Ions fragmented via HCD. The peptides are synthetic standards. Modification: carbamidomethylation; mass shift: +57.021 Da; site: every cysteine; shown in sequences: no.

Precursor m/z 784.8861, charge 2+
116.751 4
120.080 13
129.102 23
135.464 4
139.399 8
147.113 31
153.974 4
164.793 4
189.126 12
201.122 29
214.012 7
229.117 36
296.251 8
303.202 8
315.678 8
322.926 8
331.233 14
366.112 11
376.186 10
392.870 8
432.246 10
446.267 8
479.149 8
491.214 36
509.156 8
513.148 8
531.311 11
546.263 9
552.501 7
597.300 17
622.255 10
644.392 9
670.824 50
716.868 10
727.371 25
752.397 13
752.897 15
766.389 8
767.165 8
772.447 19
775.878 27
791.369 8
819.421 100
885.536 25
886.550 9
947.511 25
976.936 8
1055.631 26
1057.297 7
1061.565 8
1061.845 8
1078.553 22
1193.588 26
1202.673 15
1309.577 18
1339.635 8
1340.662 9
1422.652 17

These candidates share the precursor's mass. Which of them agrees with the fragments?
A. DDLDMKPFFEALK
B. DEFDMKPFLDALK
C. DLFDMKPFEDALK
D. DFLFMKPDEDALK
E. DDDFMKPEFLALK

C, namely DLFDMKPFEDALK. b and y ion matches: 5 for A, 6 for B, 17 for C, 9 for D and 5 for E.

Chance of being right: 99%
Ions assigned:
- 120.080: immonium F
- 129.102: y1-H2O
- 147.113: y1
- 201.122: a2
- 229.117: b2
- 331.233: y3
- 376.186: b3
- 446.267: y4
- 491.214: b4
- 597.300: y10(2+)
- 622.255: b5
- 670.824: y11(2+)
- 727.371: y12(2+)
- 775.878: precursor-H2O(2+)
- 819.421: y7
- 947.511: y8
- 1078.553: y9
- 1193.588: y10
- 1309.577: b11
- 1340.662: y11
- 1422.652: b12